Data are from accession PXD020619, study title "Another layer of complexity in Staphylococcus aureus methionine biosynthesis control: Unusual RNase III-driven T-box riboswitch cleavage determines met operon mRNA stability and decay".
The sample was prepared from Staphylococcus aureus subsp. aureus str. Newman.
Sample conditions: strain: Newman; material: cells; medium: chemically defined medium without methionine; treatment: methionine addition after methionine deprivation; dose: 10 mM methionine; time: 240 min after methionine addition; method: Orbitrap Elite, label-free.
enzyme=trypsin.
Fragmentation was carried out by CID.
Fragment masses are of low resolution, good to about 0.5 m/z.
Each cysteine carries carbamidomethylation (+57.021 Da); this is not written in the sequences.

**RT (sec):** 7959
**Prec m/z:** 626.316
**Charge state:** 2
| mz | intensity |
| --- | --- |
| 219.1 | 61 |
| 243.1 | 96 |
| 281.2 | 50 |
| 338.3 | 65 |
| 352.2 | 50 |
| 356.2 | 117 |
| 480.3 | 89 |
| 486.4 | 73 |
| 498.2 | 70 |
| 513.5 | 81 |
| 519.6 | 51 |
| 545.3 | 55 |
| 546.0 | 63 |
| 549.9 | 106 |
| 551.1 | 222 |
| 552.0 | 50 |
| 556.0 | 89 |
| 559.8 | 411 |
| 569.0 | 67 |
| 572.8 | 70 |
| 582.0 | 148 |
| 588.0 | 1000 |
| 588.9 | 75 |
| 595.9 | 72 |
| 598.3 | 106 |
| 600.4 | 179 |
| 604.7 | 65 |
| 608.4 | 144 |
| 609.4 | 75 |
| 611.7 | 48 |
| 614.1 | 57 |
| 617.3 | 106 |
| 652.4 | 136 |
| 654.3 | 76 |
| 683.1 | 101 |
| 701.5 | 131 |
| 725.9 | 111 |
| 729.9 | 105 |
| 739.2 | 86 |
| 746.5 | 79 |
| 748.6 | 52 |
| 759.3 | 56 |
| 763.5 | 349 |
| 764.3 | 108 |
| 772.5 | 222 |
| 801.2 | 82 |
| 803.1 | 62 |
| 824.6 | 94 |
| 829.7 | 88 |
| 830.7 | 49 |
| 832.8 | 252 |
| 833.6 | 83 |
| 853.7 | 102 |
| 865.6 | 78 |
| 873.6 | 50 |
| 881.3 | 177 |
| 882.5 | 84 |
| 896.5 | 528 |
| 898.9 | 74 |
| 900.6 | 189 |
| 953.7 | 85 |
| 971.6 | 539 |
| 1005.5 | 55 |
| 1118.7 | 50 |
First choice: EILPFTAQAFD
Probability: 0.99
Competing matches: n/a
Mods: none
Formula: C59H86N12O18
Calculated monoisotopic mass: 1250.6183 Da
Explained intensity: 35%
Backbone bonds with an ion: 8 of 10
Protein match: Alkyl hydroperoxide reductase C (ahpC, P0A0B5)
Location: 7-17
Species: Staphylococcus aureus
Measured neutral mass: 1250.617 Da
Specificity: one end was not made by the enzyme
Order not shown by the fragments: E1-I2, P4-F5
Fragment ions: {"243.1": "b2", "281.2": "y2", "338.3": "b3-H2O", "352.2": "y3", "356.2": "b3", "480.3": "y4", "551.1": "y5", "552.0": "y5 iso1", "600.4": "b5", "617.3": "precursor-H2O++", "652.4": "y6", "701.5": "b6", "772.5": "b7", "896.5": "y8", "900.6": "b8", "953.7": "b9-H2O", "971.6": "b9", "1118.7": "b10"}